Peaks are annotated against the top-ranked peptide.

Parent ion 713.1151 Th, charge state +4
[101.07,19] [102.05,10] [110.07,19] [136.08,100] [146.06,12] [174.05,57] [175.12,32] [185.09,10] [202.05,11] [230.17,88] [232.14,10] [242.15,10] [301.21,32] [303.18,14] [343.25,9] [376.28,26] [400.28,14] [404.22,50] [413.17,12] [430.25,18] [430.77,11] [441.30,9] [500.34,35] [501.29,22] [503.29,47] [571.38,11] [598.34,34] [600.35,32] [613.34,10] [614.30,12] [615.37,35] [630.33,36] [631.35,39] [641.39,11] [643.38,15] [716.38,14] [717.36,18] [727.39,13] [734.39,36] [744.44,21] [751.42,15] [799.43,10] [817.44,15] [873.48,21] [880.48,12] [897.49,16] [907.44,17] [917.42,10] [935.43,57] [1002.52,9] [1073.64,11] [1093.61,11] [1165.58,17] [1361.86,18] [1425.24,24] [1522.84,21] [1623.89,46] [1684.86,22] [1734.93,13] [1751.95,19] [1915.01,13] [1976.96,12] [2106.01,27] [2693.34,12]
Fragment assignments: y1 +R at 175.12, y2 +G at 232.14, y3 +A at 303.18, y4 +T at 404.22, y5 +V at 503.29, y6 +Q at 631.35, y7 +L at 744.44, y8 +E at 873.48, y9 +E at 1002.52, y10 +Y at 1165.58, y11 +K[TMT6plex] at 1522.84, y12 +T at 1623.89, y13 +Q at 1751.95, y14 +Y at 1915.01, b1 +[TMT6plex]-A at 301.21, b2 +E at 430.25, b3 +A at 501.29, b4 +E at 630.33, b5 +S at 717.36, b6 +W[Dioxidation] at 935.43, b10 at 1684.86, b12 +YE at 1976.96, b13 +E at 2106.01, y6-H2O at 613.34, y13-NH3 at 1734.93, b6-H2O at 917.42, a6 at 907.44, internal LQ at 242.15, internal TK[TMT6plex]YE at 751.42, imm Q at 101.07, imm E at 102.05, imm Y at 136.08, whole tag at 230.17
Rank 1: [TMT6plex]-AEAESW[Dioxidation]YQTK[TMT6plex]YEELQVTAGR - 0.90
Molecular formula: C120[13C]8H195N29[15N]2O42
Calculated monoisotopic mass: 2848.4285 Da
Precursor mass error: +1.0 ppm
Cleavages seen: 19 of 19

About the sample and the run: Material from Homo sapiens was analysed. Recorded for this sample: material: esophageal biopsy; multiplexed: Barrett's esophagus, paired adjacent normal and non-Barrett's control biopsies. Peptides were produced with trypsin as the protease. Data acquired on Q Exactive HF-X. The software merged each recognised isotope cluster into one peak at charge 1.